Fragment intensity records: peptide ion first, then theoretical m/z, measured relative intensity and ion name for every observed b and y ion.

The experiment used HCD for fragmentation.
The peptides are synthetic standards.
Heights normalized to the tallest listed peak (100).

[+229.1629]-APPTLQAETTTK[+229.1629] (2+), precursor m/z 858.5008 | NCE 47
[301.207:100] "b1"
[376.276:50] "y1"
[398.260:14] "b2"
[440.253:13] "y6^2"
[477.323:29] "y2"
[578.371:20] "y3"
[596.361:7] "b4"
[679.419:17] "y4"
[808.461:10] "y5"
[837.503:2] "b6"
[879.498:11] "y6"
[1007.557:3] "y7"
[1120.641:1] "y8"

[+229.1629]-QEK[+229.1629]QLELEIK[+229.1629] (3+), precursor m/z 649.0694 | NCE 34
[358.229:13] "b1"
[376.276:42] "y1"
[422.768:16] "b3^2"
[486.798:49] "b4^2"
[489.360:36] "y2"
[543.340:40] "b5^2"
[607.861:100] "b6^2"
[618.402:31] "y3"
[664.403:38] "b7^2"
[728.924:56] "b8^2"
[729.968:20] "y8^2"
[731.486:35] "y4"
[785.466:18] "b9^2"
[794.490:17] "y9^2"
[844.529:3] "b3"
[860.529:19] "y5"
[972.588:3] "b4"
[973.613:8] "y6"
[1085.672:2] "b5"
[1101.672:2] "y7"
[1214.714:3] "b6"

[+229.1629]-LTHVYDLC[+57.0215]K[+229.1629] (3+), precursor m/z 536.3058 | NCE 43
[291.184:63] "b3^2"
[340.718:7] "b4^2"
[343.254:36] "b1"
[376.276:51] "y1"
[444.302:100] "b2"
[479.763:9] "b6^2"
[536.305:63] "y2"
[581.361:100] "b3"
[649.390:29] "y3"
[680.429:8] "b4"
[764.417:24] "y4"
[927.481:16] "y5"
[958.520:4] "b6"

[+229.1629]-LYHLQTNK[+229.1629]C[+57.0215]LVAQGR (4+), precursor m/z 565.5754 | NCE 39
[175.119:15] "y1"
[232.140:4] "y2"
[322.198:53] "y6^2"
[343.254:35] "b1"
[360.199:5] "y3"
[378.734:6] "b4^2"
[431.236:22] "y4"
[442.763:11] "b5^2"
[486.294:6] "b8^3"
[493.287:2] "b6^2"
[506.318:100] "b2"
[530.305:28] "y5"
[539.642:6] "y12^3"
[550.309:4] "b7^2"
[577.332:4] "b10^3"
[580.842:8] "y8^2"
[585.328:1] "y13^3"
[610.355:2] "b11^3"
[637.864:17] "y9^2"
[643.377:69] "b3"
[688.388:45] "y10^2"
[752.417:29] "y11^2"
[756.461:8] "b4"
[803.419:10] "y7"
[808.959:11] "y12^2"
[884.519:1] "b5"

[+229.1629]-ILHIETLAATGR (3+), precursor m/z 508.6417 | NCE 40
[175.119:11] "y1"
[232.140:3] "y2"
[297.202:46] "b3^2"
[333.188:5] "y3"
[343.254:35] "b1"
[353.744:6] "b4^2"
[404.225:13] "y4"
[418.266:12] "b5^2"
[456.338:100] "b2"
[468.789:5] "b6^2"
[475.262:30] "y5"
[588.346:14] "y6"
[593.397:55] "b3"
[689.394:23] "y7"
[706.481:2] "b4"
[818.437:21] "y8"
[931.521:4] "y9"

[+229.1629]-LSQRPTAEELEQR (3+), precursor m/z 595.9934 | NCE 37
[175.119:53] "y1"
[303.178:84] "y2"
[343.254:21] "b1"
[357.727:42] "b4^2"
[430.286:21] "b2"
[432.220:5] "y3"
[492.295:5] "b7^2"
[545.304:21] "y4"
[556.817:26] "b8^2"
[558.345:16] "b3"
[621.338:100] "b9^2"
[674.347:26] "y5"
[677.880:42] "b10^2"
[722.363:21] "y12^2"
[742.401:89] "b11^2"
[803.389:21] "y6"
[806.431:26] "b12^2"
[874.427:26] "y7"
[975.474:16] "y8"
[1072.527:58] "y9"
[1241.669:5] "b9"

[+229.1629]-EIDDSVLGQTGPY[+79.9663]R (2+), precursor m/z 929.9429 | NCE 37
[175.119:35] "y1"
[359.213:100] "b1"
[418.149:3] "y2"
[472.297:26] "b2"
[515.201:13] "y3"
[572.223:44] "y4"
[587.324:73] "b3"
[673.271:20] "y5"
[702.351:100] "b4"
[789.383:48] "b5"
[858.351:32] "y7"
[888.451:51] "b6"
[971.435:19] "y8"
[1001.535:29] "b7"
[1058.557:15] "b8"
[1070.503:6] "y9"
[1157.535:44] "y10"
[1186.615:15] "b9"
[1272.562:23] "y11"
[1287.663:6] "b10"
[1344.684:4] "b11"
[1387.589:10] "y12"
[1500.673:11] "y13"
[1684.767:7] "b13"